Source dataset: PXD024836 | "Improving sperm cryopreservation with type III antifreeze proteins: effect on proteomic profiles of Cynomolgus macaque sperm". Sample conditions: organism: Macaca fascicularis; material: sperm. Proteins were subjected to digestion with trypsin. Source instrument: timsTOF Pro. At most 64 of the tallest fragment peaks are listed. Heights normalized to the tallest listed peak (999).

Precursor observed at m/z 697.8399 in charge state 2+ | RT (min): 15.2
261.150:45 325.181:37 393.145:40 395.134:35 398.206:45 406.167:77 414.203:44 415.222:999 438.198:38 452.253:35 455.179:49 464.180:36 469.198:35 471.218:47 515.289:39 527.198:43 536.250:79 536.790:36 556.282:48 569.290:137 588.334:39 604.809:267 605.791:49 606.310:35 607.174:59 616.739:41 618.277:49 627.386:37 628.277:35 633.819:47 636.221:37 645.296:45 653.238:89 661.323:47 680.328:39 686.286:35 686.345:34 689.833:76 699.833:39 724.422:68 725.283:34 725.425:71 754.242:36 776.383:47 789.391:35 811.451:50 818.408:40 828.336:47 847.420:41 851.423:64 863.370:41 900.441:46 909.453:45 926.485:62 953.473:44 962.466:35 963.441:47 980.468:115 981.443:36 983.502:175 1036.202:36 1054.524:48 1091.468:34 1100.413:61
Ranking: {"EGPQGDSPLVPGNK": "near certain, 99%"}
Modifications: none | Monoisotopic mass: 1393.6838 Da | Share of listed intensity explained: 49% | Backbone bonds with an ion: 9 of 13 | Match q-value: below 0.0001 | Observed mass: 1393.665 Da
Fragment matches: y2 at 261.150, y4 at 415.222, y6 at 627.386, y7 at 724.422, y8 at 811.451, y9 at 926.485, y10 at 983.502, y11++ at 556.282, y12++ at 604.809, b5 at 469.198, b10 at 980.468, y4-NH3 at 398.206, y9-NH3 at 909.453, b7-H2O at 653.238, b9-H2O at 863.370, b10-NH3 at 963.441